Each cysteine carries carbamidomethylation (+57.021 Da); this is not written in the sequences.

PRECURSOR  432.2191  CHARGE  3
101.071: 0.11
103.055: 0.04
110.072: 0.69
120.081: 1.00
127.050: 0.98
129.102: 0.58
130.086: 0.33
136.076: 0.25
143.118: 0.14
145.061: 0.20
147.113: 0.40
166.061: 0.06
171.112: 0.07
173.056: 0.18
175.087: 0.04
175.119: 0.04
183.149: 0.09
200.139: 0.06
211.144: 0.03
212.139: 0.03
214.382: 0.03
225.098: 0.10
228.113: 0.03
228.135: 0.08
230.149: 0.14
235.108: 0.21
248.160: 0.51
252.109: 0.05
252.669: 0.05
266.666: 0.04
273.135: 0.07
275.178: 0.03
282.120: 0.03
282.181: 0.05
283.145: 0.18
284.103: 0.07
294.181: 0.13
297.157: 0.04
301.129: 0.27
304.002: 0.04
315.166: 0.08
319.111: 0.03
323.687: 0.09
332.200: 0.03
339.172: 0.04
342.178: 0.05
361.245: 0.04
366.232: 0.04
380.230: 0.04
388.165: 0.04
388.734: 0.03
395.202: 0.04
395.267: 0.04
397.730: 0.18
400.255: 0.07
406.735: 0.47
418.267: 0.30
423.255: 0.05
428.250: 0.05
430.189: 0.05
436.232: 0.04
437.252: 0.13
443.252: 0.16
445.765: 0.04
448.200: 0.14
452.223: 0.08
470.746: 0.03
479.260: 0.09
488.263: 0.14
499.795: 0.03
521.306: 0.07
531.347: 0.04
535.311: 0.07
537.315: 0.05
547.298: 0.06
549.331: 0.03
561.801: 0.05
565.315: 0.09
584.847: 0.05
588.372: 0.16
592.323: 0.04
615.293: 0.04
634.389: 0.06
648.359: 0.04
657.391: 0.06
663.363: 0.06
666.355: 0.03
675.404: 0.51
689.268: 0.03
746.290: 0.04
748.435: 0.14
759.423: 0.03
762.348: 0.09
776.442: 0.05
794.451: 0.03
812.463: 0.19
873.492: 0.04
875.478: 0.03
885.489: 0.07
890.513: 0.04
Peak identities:
Imm-F: 120.081
Imm-H: 110.072
y1-H2O: 129.102
y2: 248.160
y7: 675.404
y8^2+: 406.735
y1: 147.113
y1-NH3: 130.086
y4: 418.267
int YH: 301.129
Imm-Y: 136.076
a2: 145.061
y8: 812.463
b2: 173.056
y8-H2O^2+: 397.730
y6: 588.372
int FYH: 448.200
int GI-CO: 143.118
y9^2+: 488.263
y2-H2O: 230.149
int HS: 225.098
y9-H2O^2+: 479.260
int GIG: 228.135
int SGIG: 315.166
int YH-CO: 273.135
y4-H2O: 400.255
int GI: 171.112
y7-H2O: 657.391
y10^2+: 561.801
b8-H2O^2+: 430.189
b7-H2O: 746.290
int HSGI: 395.202
int YHS: 388.165
y3: 361.245
y5: 531.347
int HSG: 282.120
y8-H2O: 794.451
b6-H2O: 689.268
What it could be:
- GDFYHSGIGITK (99%)
Modifications: none; Mass error: +0.1 ppm; Matched intensity: 63%; Bonds covered: 10 of 11; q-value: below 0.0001; Observed mass: 1293.635 Da; Order not fixed by the main ion series: G1-D2
Likely co-fragmented peptide: KVALHNINLFK [z=3] - y2 294.181, y4 521.306, y5 634.389, y6 748.435, y7 885.489

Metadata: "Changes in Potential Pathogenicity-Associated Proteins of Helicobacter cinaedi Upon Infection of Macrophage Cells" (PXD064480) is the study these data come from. Organism of origin: Helicobacter cinaedi CCUG 18818 = ATCC BAA-847. Recorded for this sample: strain: ATCC BAA-847. Protease: trypsin. Instrument of acquisition: Q Exactive HF.